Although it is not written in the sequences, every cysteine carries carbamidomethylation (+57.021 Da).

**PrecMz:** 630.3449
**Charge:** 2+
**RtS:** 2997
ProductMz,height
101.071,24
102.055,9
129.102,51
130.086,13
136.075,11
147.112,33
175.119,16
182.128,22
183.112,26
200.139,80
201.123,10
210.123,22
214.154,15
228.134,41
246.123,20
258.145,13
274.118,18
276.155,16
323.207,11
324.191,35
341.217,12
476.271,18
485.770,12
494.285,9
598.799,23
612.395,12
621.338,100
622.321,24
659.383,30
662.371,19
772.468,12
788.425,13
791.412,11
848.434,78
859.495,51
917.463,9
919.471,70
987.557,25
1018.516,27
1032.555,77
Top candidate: QVLAGESVTVEK
Estimated probability: 99%
Mods: none; Mass error: -1.3 ppm; Share of listed intensity explained: 69%; Bond coverage: 8 of 11; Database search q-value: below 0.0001; Source protein: Aspartate-semialdehyde dehydrogenase (asd, A0A6N2X5W9); Observed mass: 1258.675 Da
Interpreted peaks:
m/z 101.07: a1
m/z 102.06: imm E
m/z 129.10: y1-H2O
m/z 130.09: y1-NH3
m/z 147.11: y1
m/z 183.11: int. VT-H2O
m/z 200.14: a2
m/z 201.12: int. VT
m/z 210.12: b2-H2O
m/z 228.13: b2
m/z 258.15: y2-H2O
m/z 276.16: y2
m/z 323.21: b3-H2O
m/z 324.19: b3-NH3
m/z 341.22: b3
m/z 476.27: y4
m/z 621.34: precursor-H2O^2+
m/z 662.37: y6
m/z 791.41: y7
m/z 848.43: y8
m/z 919.47: y9
m/z 1032.56: y10

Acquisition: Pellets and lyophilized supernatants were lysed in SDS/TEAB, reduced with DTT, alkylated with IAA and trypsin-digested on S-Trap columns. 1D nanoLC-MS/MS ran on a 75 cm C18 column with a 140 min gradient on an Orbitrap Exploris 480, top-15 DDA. Proteins were cut into peptides with trypsin. Instrument used: Orbitrap Exploris 480. Fragmentation used: HCD.